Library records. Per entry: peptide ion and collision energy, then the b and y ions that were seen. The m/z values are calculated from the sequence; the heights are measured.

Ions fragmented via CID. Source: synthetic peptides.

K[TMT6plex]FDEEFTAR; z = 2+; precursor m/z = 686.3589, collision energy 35
246.156 : 10 y2
247.640 : 80 y4^2
347.204 : 20 y3
375.205 : 20 b4^2
376.682 : 150 y6^2
439.727 : 70 b5^2
494.272 : 420 y4
505.334 : 150 b2
513.261 : 20 b6^2
563.785 : 140 b7^2
620.361 : 979 b3
623.315 : 350 y5
749.403 : 300 b4
752.357 : 999 y6
867.384 : 90 y7
878.446 : 410 b5
1014.453 : 30 y8
1025.514 : 110 b6
1126.562 : 110 b7
1197.599 : 220 b8

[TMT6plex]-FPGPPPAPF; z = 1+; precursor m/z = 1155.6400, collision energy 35
377.239 : 30 b1
431.229 : 20 y4
528.282 : 190 y5
531.313 : 60 b3
625.334 : 629 y6
628.366 : 30 b4
682.356 : 30 y7
779.409 : 999 y8
893.508 : 400 b7
990.561 : 50 b8

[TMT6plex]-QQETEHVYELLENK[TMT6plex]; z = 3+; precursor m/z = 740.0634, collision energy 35
376.276 : 150 y1
490.319 : 280 y2
491.743 : 350 b6^2
541.277 : 420 b7^2
615.330 : 40 b3
618.855 : 30 y8^2
619.361 : 440 y3
622.809 : 210 b8^2
687.385 : 999 y9^2
716.378 : 50 b4
732.445 : 270 y4
743.872 : 230 b10^2
800.414 : 470 b11^2
802.430 : 20 y11^2
845.529 : 180 y5
864.936 : 250 b12^2
930.981 : 50 y13^2
974.572 : 60 y6
982.479 : 40 b6
1081.548 : 30 b7
1137.635 : 100 y7